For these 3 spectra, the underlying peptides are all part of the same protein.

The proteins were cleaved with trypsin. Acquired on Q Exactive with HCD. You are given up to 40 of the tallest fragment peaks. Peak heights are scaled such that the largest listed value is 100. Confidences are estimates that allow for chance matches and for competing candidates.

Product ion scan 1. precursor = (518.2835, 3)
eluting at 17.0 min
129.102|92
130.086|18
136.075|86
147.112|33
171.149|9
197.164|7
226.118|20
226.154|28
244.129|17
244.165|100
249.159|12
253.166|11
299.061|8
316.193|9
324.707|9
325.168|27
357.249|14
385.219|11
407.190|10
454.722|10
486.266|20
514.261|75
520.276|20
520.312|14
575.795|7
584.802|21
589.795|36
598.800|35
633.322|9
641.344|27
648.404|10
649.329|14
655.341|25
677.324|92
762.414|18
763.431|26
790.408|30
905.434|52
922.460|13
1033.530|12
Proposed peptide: IRDEYLDKYLPK (0.99)
Fragment assignments:
147.112  y1
244.165  y2
357.249  y3
520.312  y4
648.404  y5
324.707  y5 2+
763.431  y6
385.219  b3
514.261  b4
677.324  b5
790.408  b6
905.434  b7
1033.530  b8
598.800  b9 2+
655.341  b10 2+
129.102  y1-H2O
130.086  y1-NH3
226.154  y2-H2O
316.193  y5-NH3 2+
633.322  y10-H2O 2+
253.166  b2-NH3
589.795  b9-H2O 2+
486.266  a4
649.329  a5
762.414  a6
244.129  int(DK)
407.190  int(DKY)
520.276  int(YLDK)
136.075  Y immonium

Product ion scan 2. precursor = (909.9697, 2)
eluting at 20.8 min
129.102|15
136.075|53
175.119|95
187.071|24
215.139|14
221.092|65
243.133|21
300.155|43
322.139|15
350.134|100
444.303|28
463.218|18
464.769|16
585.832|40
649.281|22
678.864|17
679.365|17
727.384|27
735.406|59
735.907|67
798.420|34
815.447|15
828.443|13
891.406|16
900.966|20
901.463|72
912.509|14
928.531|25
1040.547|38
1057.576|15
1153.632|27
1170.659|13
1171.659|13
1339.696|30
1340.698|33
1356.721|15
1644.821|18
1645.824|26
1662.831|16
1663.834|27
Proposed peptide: YGELGEIELANGEIRR (0.99)
Fragment assignments:
175.119  y1
444.303  y3
815.447  y7
928.531  y8
464.769  y8 2+
1057.576  y9
1170.659  y10
585.832  y10 2+
1356.721  y12
678.864  y12 2+
735.406  y13 2+
828.443  y15 2+
221.092  b2
350.134  b3
463.218  b4
649.281  b6
891.406  b8
1644.821  b15
727.384  y6-NH3
798.420  y7-NH3
1040.547  y9-NH3
1153.632  y10-NH3
1339.696  y12-NH3
322.139  a3
900.966  precursor-H2O 2+
901.463  precursor-NH3 2+
187.071  int(GE)
215.139  int(EL-CO)
243.133  int(EL)
300.155  int(GEL)
136.075  Y immonium
679.365  y12 2+ isotope
735.907  y13 2+ isotope
1171.659  y10 isotope
1340.698  y12-NH3 isotope
1645.824  b15 isotope

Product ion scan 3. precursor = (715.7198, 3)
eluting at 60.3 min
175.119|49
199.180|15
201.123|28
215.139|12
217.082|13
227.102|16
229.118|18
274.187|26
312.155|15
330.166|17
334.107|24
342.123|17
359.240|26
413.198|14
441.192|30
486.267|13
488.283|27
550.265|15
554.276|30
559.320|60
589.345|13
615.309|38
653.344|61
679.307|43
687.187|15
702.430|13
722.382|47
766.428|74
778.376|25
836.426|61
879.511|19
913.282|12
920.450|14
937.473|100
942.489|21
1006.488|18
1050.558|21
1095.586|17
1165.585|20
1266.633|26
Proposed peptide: GM[Oxidation]HVLVIITDITNYAEALR (0.99)
Fragment assignments:
175.119  y1
359.240  y3
488.283  y4
559.320  y5
722.382  y6
836.426  y7
937.473  y8
1050.558  y9
1165.585  y10
1266.633  y11
342.123  b3
441.192  b4
554.276  b5
653.344  b6
766.428  b7
879.511  b8
1095.586  b10
920.450  y8-NH3
589.345  b6-CH4SO
702.430  b7-CH4SO
413.198  a4
201.123  int(DI-CO)
215.139  int(IT)
217.082  int(TD)
229.118  int(DI)
312.155  int(ITD-H2O)
330.166  int(ITD)

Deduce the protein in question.
V-type ATP synthase beta chain (atpB, A3DHP1, Acetivibrio thermocellus).

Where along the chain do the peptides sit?
YGELGEIELANGEIRR (26-41), GMHVLVIITDITNYAEALR (240-258), IRDEYLDKYLPK (445-456).

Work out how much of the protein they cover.
Coverage 10% (47/460 residues).